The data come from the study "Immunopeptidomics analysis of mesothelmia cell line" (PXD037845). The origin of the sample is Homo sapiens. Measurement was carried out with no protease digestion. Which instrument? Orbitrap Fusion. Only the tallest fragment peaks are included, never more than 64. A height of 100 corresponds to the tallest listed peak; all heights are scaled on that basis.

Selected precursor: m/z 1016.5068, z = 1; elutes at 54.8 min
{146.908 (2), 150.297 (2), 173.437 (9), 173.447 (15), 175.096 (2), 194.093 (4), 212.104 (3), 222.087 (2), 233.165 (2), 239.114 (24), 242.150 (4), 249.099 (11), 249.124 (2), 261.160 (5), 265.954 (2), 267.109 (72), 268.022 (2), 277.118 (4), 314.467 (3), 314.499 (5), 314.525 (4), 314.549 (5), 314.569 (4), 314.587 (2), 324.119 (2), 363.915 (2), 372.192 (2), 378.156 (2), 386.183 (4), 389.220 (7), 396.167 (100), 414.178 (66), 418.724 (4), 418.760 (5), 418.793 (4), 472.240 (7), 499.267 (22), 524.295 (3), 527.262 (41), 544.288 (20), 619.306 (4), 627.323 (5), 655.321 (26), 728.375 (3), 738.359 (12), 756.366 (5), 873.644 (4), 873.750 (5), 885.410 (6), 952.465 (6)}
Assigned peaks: 267.109 b(2), 414.178 b(3), 527.262 b(4), 655.321 b(5), 756.366 b(6), 885.410 b(7), 472.240 y(4)-H2O, 738.359 b(6)-H2O, 239.114 a(2), 386.183 a(3), 499.267 a(4), 627.323 a(5), 728.375 a(6), 233.165 FL-CO internal, 242.150 LQ internal, 249.124 EF-CO internal, 261.160 FL internal, 277.118 EF internal, 389.220 FLQ internal
Possible sequences:
1) HEFLQTEI, probability 0.98
Elemental formula: C46H69N11O15; Precursor error: +2.0 ppm; Backbone bonds with an ion: 6 of 7; Organism: Homo sapiens; Neutral mass: 1015.500 Da